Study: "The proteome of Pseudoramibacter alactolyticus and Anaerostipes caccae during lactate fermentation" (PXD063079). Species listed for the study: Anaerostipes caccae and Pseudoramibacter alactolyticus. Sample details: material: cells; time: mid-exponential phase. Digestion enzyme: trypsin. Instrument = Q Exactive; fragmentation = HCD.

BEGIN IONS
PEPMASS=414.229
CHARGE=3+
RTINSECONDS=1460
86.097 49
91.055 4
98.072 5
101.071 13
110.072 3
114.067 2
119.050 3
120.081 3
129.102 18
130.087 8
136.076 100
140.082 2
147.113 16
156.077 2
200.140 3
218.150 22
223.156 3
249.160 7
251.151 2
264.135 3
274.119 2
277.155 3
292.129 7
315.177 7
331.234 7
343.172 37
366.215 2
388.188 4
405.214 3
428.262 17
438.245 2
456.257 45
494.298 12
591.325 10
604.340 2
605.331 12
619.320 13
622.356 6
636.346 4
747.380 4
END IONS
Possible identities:
#1 RGELYQYIAK - 99%
PTMs: none; Calculated mass: 1239.6612 Da; Explained intensity: 90%; Cleavages seen: 7 of 9; Source protein: Alpha amylase, catalytic domain protein (ANACAC_00945, B0MC02); Position in protein: 340-349; Protein's organism: Anaerostipes caccae; Neutral mass: 1239.665 Da; Stretches of unproven order: R1-E3
Marked peaks: y1 147.113; y2 218.150; y3 331.234; y4 494.298; y5 622.356; b3 343.172; b4 456.257; b5 619.320; b6 747.380; y1-H2O 129.102; y1-NH3 130.087; y2-H2O 200.140; y5-NH3 605.331; b4-H2O 438.245; a3 315.177; a4 428.262; a5 591.325; int(LY-CO) 249.160; int(YQ-CO) 264.135; int(LY) 277.155; int(YQ) 292.129; int(LYQ) 405.214; immonium L/I 86.097; immonium Q 101.071; immonium Y 136.076